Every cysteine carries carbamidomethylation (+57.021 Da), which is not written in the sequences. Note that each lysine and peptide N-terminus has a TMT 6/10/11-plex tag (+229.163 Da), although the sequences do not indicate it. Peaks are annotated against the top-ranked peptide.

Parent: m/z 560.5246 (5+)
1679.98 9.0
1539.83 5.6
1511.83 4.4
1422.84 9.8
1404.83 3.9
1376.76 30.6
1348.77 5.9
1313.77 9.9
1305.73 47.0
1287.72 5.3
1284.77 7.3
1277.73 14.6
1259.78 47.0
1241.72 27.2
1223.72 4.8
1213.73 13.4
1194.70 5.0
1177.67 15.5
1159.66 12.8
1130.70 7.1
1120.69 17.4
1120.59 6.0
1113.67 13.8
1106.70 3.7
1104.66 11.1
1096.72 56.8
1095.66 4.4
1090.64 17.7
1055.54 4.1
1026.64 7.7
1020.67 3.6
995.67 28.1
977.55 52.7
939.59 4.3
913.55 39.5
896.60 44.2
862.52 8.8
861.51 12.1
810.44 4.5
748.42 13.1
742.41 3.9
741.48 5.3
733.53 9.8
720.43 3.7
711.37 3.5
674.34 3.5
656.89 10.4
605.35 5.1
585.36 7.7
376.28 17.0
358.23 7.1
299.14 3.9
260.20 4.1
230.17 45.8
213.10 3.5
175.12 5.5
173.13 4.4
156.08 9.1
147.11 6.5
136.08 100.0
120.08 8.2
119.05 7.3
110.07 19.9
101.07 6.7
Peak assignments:
376.28,y(1)
733.53,y(2)
896.60,y(3)
995.67,y(4)
1096.72,y(5)
1259.78,y(6)
1422.84,y(7)
358.23,b(1)
862.52,b(3)
977.55,b(4)
1090.64,b(5)
1177.67,b(6)
1305.73,b(7)
1376.76,b(8)
1539.83,b(9)
1404.83,y(7)-18
913.55,b(4)-64
1026.64,b(5)-64
1113.67,b(6)-64
1159.66,b(6)-18
1241.72,b(7)-64
1287.72,b(7)-18
1277.73,a(7)
1348.77,a(8)
1511.83,a(9)
101.07,immonium Q
136.08,immonium Y
230.17,cleaved tag
Match: QM[+15.9949]KDISQAYYTVYKK
Posterior probability: 0.99
Also possible: nothing close
PTMs: oxidation on M2 | Formula: C117[13C]16H212N24[15N]4O34S | Mass error: +0.2 ppm | Bonds covered: 13 of 14 | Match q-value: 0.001 | From protein: Annexin A3 (ANXA3, P12429) | Protein positions: 124-138 | Taxon: Homo sapiens | Stretches of unproven order: M2-K3

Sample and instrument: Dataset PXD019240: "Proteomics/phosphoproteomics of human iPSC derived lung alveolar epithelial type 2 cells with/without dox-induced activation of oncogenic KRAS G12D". Organism: Homo sapiens. Experimental condition: strain: iPSC line with NKX2-1 GFP and SFTPC tdTomato reporters; material: iPSC-derived alveolar epithelial type 2 cells; genotype: doxycycline-inducible KRAS G12D in AAVS1; extract: whole proteome; tmt mix: doxycycline vs vehicle. The protease here was trypsin. Analysis was carried out on Q Exactive HF-X. The software merged each recognised isotope cluster into one peak at charge 1.